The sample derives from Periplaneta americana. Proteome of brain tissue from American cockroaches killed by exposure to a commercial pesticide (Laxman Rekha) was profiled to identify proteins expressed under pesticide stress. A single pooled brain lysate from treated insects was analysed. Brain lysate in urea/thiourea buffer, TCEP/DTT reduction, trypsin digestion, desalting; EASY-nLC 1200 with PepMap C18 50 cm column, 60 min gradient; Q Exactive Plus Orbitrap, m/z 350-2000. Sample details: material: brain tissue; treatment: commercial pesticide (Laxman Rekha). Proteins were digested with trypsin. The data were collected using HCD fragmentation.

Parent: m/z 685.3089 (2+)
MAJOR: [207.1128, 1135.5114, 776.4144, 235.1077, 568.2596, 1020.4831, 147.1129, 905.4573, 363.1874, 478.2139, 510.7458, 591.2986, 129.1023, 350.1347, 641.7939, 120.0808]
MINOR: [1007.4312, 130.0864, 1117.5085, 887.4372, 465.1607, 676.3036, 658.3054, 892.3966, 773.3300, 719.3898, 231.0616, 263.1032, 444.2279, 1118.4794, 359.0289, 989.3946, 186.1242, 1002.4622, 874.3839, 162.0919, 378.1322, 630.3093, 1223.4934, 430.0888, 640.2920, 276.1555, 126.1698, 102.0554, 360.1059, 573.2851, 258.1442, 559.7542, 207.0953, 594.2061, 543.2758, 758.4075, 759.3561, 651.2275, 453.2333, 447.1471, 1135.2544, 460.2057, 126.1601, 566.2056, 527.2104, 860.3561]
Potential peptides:
* SFDDEGKIDSEK 99%
Formula: C57H88N14O25; Theoretical neutral mass: 1368.6045 Da; Precursor error: -0.9 ppm; Intensity explained: 90%; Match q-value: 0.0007; Observed mass: 1368.603 Da
Annotated peaks:
* 207.1128 = a2
* 1135.5114 = y10
* 776.4144 = y7
* 235.1077 = b2
* 568.2596 = y10²⁺
* 1020.4831 = y9
* 147.1129 = y1
* 905.4573 = y8
* 363.1874 = y3
* 478.2139 = y4
* 510.7458 = y9²⁺
* 591.2986 = y5
* 129.1023 = y1-H2O
* 350.1347 = b3
* 641.7939 = y11²⁺
* 120.0808 = imm. F
* 1007.4312 = b9
* 130.0864 = y1-NH3
* 1117.5085 = y10-H2O
* 465.1607 = b4
* 676.3036 = precursor-H2O²⁺
* 892.3966 = b8
* 719.3898 = y6
* 231.0616 = internal-DD
* 263.1032 = internal-FD
* 444.2279 = y8-H2O²⁺
* 1118.4794 = y10-NH3
* 186.1242 = internal-GK
* 378.1322 = internal-FDD
* 276.1555 = y2
* 102.0554 = imm. E
* 360.1059 = internal-DDE
* 573.2851 = y5-H2O
* 258.1442 = y2-H2O
* 594.2061 = b5
* 758.4075 = y7-H2O
* 651.2275 = b6
* 453.2333 = y8²⁺
* 447.1471 = b4-H2O
* 460.2057 = y4-H2O
* 566.2056 = a5